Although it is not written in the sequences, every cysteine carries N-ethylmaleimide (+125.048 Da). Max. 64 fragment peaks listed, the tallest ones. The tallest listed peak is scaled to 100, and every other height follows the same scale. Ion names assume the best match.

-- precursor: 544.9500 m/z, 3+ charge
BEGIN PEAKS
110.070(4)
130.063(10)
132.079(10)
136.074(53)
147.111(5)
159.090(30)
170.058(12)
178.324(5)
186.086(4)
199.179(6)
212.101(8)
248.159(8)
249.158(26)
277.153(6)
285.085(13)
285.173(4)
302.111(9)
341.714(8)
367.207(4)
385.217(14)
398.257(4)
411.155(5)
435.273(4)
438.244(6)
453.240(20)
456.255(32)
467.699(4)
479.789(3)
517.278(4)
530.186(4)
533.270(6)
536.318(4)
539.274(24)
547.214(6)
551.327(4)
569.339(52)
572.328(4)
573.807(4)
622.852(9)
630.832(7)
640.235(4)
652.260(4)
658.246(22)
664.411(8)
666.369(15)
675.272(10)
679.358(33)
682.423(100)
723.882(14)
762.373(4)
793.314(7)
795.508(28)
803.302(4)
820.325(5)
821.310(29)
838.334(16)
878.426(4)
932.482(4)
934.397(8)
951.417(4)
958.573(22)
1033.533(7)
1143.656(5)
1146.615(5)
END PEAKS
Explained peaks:
  110.070 immonium H
  136.074 immonium Y
  147.111 y1
  159.090 immonium W
  186.086 internal GQ
  248.159 y2
  249.158 internal YI-CO
  277.153 internal YI
  285.173 y5 2+
  302.111 b2
  341.714 y6 2+
  367.207 y3-H2O
  385.217 y3
  398.257 y7 2+
  435.273 internal LIAH
  438.244 y4-H2O
  456.255 y4
  479.789 y8 2+
  539.274 parent-NH3 3+
  547.214 b5
  551.327 y5-H2O
  569.339 y5
  572.328 y10 2+
  622.852 y11 2+
  658.246 b6-NH3
  664.411 y6-H2O
  666.369 y12 2+
  675.272 b6
  682.423 y6
  723.882 y13 2+
  795.508 y7
  820.325 b7-H2O
  821.310 b7-NH3
  838.334 b7
  934.397 b8-NH3
  951.417 b8
  958.573 y8
  1143.656 y10
Sequence: WDSTGQYILIAHTK
Chance of being right: 99%
Runners-up: -
Molecular formula: C75H113N19O22
Theoretical neutral mass: 1631.8308 Da
Share of listed intensity explained: 76%
Bonds covered: 13 of 13
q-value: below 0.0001
Measured neutral mass: 1631.828 Da

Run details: The study's record names Yarrowia lipolytica and Rhodotorula toruloides. Sample details: strain: IFO0880; material: cells; method: label-free data-dependent acquisition, Orbitrap Fusion Lumos. Enzyme: trypsin. Acquired with HCD fragmentation.